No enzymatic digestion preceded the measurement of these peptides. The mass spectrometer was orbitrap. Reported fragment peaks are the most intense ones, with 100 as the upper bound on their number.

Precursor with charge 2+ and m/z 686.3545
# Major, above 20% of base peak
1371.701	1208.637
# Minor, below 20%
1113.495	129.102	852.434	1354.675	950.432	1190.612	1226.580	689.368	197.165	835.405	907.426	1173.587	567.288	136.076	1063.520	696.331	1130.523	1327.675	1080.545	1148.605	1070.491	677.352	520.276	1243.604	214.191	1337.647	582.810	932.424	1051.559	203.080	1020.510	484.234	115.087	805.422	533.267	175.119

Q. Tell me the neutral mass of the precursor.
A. M = (m/z − 1.00728) × 2 = 1370.694 Da.

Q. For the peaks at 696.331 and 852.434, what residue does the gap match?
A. Spacing 156.103 -> arginine (R), residue mass 156.101.

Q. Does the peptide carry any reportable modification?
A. Modifications to report: none.

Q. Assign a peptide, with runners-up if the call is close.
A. KIYDREQTRY
Probability correct: 99%

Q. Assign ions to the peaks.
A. precursor 1371.701 | y(8)-NH3 1113.495 | y(6) 852.434 | y(7)-NH3 950.432 | y(9)-NH3 1226.580 | y(6)-NH3 835.405 | y(4) 567.288 | immonium Y 136.076 | y(5) 696.331 | y(8) 1130.523 | precursor-H2O^2 677.352 | b(4) 520.276 | y(9) 1243.604 | a(2) 214.191 | y(7)^2 484.234 | b(6) 805.422

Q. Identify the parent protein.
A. Ras GTPase-activating-like protein IQGAP1 (IQGAP1, P46940), residues 94 to 103.

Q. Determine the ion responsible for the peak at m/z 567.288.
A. The signal at m/z 567.288 is annotated y(4): the last 4 residues (QTRY), charge 1+.

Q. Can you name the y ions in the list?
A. y4, y5, y6, y7, y8 and y9.